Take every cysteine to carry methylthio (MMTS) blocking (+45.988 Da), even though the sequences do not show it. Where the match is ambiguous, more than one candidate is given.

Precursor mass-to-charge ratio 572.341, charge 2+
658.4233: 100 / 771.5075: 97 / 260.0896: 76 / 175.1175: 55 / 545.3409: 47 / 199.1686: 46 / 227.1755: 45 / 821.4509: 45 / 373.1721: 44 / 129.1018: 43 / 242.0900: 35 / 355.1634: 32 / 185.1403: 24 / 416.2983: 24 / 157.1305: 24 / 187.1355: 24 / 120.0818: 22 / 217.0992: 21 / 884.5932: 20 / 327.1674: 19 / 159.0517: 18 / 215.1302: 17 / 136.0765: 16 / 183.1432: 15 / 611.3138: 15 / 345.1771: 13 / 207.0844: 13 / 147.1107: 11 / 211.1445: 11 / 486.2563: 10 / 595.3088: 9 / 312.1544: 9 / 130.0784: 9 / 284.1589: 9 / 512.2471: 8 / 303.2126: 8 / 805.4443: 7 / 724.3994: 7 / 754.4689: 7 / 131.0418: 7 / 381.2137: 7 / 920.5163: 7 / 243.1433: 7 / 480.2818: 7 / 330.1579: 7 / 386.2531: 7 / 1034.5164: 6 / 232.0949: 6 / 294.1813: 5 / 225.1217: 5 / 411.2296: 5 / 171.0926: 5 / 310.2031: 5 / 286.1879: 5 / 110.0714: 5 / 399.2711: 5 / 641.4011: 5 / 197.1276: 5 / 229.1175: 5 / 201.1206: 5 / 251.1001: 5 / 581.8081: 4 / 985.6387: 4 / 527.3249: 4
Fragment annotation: 147.1107 [y(1)+] | 303.2126 [y(2)+] | 416.2983 [y(3)+] | 545.3409 [y(4)+] | 658.4233 [y(5)+] | 771.5075 [y(6)+] | 386.2531 [y(6)++] | 229.1175 [b(2)+] | 373.1721 [b(4)+] | 486.2563 [b(5)+] | 129.1018 [y(1)-H2O+] | 286.1879 [y(2)-NH3+] | 399.2711 [y(3)-NH3+] | 527.3249 [y(4)-H2O+] | 641.4011 [y(5)-NH3+] | 754.4689 [y(6)-NH3+] | 355.1634 [b(4)-H2O+] | 201.1206 [a(2)+] | 345.1771 [a(4)+]
Likeliest peptide: VESGLIELRK, firm, 98%
Calculated mass: 1142.6659 Da | Matched intensity: 39% | Bond coverage: 7 of 9 | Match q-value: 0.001 | Species: Solanum tuberosum

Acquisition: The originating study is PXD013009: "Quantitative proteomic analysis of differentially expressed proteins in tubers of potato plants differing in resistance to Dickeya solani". Sample origin: Solanum tuberosum. Conditions of this sample: material: tuber tissue. Digest: trypsin. Data acquired on Q Exactive.